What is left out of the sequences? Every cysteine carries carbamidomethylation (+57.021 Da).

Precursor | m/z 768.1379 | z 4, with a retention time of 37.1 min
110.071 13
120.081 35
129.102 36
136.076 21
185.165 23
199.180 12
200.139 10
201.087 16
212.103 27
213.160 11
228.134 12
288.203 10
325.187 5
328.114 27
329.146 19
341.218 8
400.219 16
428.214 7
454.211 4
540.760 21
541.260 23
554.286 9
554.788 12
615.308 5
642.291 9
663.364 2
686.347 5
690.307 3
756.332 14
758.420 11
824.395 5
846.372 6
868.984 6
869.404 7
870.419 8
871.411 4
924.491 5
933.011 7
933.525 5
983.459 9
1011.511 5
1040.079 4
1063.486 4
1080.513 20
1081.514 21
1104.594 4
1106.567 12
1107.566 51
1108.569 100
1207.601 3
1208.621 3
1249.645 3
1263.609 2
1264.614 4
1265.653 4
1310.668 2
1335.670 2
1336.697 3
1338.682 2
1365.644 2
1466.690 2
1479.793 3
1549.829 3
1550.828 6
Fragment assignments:
| m/z | ion |
|---|---|
| 120.081 | F immonium |
| 129.102 | y1-H2O |
| 136.076 | Y immonium |
| 185.165 | a2 |
| 213.160 | b2 |
| 325.187 | int. IPN |
| 328.114 | int. PDD |
| 341.218 | b3 |
| 400.219 | int. VQAT |
| 454.211 | y3 |
| 540.760 | y9^2+ |
| 541.260 | y9^2+ M+1 |
| 642.291 | y5 |
| 756.332 | y6 |
| 983.459 | y8 |
| 1063.486 | y9-NH3 |
| 1080.513 | y9 |
| 1081.514 | y9 M+1 |
| 1549.829 | b14 |
First choice: IVQATTLLTMDKYAPDDIPNINSTCFK
Estimated probability: 90%
Mods: only the fixed ones
Chemical formula: C135H217N33O44S2
Error: +0.9 ppm
Intensity explained: 41%
Cleavages seen: 8 of 26
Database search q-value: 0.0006
Protein: Afadin (AFDN, P55196)
Residues: 846-872
Taxon: Homo sapiens
Observed mass: 3068.522 Da

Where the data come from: Species sampled: Homo sapiens. The proteins were cleaved with trypsin. Fragmentation | HCD.